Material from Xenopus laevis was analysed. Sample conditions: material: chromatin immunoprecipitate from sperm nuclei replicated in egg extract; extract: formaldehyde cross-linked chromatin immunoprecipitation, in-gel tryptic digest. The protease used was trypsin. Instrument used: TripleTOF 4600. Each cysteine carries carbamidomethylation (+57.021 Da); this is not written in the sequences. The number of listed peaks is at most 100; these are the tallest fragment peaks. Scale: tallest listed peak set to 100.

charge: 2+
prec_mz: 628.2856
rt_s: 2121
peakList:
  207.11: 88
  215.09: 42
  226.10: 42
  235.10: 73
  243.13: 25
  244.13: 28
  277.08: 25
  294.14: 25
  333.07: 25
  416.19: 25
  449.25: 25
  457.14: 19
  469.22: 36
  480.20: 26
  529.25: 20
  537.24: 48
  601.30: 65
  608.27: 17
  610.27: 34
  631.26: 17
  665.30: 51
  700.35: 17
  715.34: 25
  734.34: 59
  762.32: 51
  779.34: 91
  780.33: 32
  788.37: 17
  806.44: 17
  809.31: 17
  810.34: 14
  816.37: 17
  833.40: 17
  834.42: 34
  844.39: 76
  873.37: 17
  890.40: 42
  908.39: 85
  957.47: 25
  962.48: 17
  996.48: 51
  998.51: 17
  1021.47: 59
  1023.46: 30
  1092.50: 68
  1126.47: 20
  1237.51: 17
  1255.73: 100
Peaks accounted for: a2 207.11 | b2 235.10 | y5 537.24 | y7-CH4SO 601.30 | y6 608.27 | b6-NH3 631.26 | y7 665.30 | y8-CH4SO 715.34 | y8-NH3 762.32 | y8 779.34 | b9-NH3 816.37 | b9 833.40 | y9-CH4SO 844.39 | y9 908.39 | y10-CH4SO 957.47 | y10 1021.47 | y11 1092.50
Call: YALENGAGGEM[Oxidation]K
Reliability: 0.99
Modified residues: oxidation on M11 | Elemental formula: C52H82N14O20S | Mass error: +1.3 ppm | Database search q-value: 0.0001 | Source protein: MGC64562 protein (mtch2.L, Q9I905) | Stretches of unproven order: E10-K12